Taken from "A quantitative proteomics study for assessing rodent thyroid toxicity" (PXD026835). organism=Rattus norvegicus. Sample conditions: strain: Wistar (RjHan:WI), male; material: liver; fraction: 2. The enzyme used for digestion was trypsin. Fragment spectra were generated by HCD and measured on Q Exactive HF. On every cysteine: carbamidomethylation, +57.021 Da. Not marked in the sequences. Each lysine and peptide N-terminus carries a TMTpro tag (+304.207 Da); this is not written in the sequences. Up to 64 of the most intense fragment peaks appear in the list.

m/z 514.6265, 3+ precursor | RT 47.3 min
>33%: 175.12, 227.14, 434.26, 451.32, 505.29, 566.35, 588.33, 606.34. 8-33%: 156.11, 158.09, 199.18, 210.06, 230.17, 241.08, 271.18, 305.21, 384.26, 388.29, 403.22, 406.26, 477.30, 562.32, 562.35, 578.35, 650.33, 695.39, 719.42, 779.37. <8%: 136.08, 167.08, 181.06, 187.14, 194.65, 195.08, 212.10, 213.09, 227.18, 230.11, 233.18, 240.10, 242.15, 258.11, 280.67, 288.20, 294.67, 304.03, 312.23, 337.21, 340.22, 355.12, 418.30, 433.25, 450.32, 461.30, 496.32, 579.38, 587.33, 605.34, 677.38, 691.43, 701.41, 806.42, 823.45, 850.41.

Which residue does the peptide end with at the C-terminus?
K (lysine).

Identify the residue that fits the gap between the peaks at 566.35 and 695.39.
That is a gap of 129.04, so it matches glutamate (E) (residue mass 129.04).

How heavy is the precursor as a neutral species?
1540.858 Da, the result of (m/z minus 1.00728) times 3.

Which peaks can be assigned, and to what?
y1 +K at 451.32 | y2 +D at 566.35 | y3 +E at 695.39 | y4 +Q at 823.45 | b1 +E at 434.26 | b2 +A at 505.29 | b3 +T at 606.34 | b4 +I at 719.42 | y3-H2O at 677.38 | y4-NH3 at 806.42 | y4-H2O^2 at 403.22 | b3-H2O at 588.33 | b4-H2O at 701.41 | a1 at 406.26 | a2 at 477.30 | a3 at 578.35 | a4 at 691.43 | internal-QE-CO at 230.11 | internal-QE-H2O at 240.10 | internal-IQ at 242.15 | internal-QE at 258.11 | cleaved tag at 305.21

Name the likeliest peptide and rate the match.
EATIQEDK (prob. 99%)

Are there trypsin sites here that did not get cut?
The peptide contains none.

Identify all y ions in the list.
y1, y2, y3 and y4.